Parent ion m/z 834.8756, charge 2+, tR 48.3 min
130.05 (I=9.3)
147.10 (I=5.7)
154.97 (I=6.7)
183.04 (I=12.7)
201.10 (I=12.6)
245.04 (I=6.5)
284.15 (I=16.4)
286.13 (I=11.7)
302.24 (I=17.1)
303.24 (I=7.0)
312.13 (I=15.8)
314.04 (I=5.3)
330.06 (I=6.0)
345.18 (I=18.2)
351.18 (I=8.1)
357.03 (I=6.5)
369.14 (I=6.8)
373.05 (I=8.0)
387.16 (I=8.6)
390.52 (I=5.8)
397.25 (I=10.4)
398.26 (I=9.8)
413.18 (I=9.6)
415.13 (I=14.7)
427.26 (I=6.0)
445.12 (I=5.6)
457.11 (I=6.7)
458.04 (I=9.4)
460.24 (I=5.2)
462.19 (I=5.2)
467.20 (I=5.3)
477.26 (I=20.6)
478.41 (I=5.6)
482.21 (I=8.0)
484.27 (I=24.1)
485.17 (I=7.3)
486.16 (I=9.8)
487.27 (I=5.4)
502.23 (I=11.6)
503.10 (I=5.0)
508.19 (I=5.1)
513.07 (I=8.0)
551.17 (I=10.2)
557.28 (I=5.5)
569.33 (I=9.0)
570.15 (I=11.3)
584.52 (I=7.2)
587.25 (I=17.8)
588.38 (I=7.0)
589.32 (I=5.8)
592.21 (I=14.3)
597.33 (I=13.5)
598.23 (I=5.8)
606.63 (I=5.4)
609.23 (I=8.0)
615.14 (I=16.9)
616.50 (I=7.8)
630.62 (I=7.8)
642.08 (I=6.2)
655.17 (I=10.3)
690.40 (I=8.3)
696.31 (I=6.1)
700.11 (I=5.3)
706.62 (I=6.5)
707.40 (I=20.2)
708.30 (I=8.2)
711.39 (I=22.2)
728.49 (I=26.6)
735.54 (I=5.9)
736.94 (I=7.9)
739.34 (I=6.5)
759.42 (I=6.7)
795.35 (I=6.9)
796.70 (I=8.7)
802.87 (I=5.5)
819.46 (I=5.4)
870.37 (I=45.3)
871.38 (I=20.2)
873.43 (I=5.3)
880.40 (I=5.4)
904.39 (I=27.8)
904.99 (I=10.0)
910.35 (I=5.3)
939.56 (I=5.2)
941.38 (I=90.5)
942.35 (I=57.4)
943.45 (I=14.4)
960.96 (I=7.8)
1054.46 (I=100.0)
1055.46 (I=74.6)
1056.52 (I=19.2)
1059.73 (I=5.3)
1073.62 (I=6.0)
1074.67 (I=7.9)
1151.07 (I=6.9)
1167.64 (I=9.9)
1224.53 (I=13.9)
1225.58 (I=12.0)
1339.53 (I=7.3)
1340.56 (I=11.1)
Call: EAEDGIIAYDDC(pam)GVK
Posterior probability: 90%
Modifications: propionamide on C12
Calculated monoisotopic mass: 1667.7349 Da
Error: +1.1 ppm
Explained intensity: 54%
Backbone bonds with an ion: 11 of 14
Order not fixed by the main ion series: E1-A2, C12-V14
Peak annotations: 147.10 [y(1)], 477.26 [y(4)], 592.21 [y(5)], 707.40 [y(6)], 870.37 [y(7)], 941.38 [y(8)], 1054.46 [y(9)], 1167.64 [y(10)], 1224.53 [y(11)], 1339.53 [y(12)], 201.10 [b(2)], 330.06 [b(3)], 445.12 [b(4)], 502.23 [b(5)], 615.14 [b(6)], 130.05 [y(1)-NH3], 286.13 [y(3)-NH3], 460.24 [y(4)-NH3], 183.04 [b(2)-H2O], 312.13 [b(3)-H2O], 484.27 [b(5)-H2O], 597.33 [b(6)-H2O], 302.24 [a(3)], 587.25 [a(6)], 478.41 [y(4) isotope], 503.10 [b(5) isotope], 708.30 [y(6) isotope], 871.38 [y(7) isotope], 942.35 [y(8) isotope], 1055.46 [y(9) isotope], 1225.58 [y(11) isotope]

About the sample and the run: The material is from Homo sapiens. Conditions of this sample: strain: HEK293T; material: cells; treatment: biotin; extract: streptavidin pull-down of biotinylated proteins. Cleaved with trypsin. MS instrument: Orbitrap Fusion | fragmentation: HCD. Expect fragment mass errors of up to 0.5 m/z.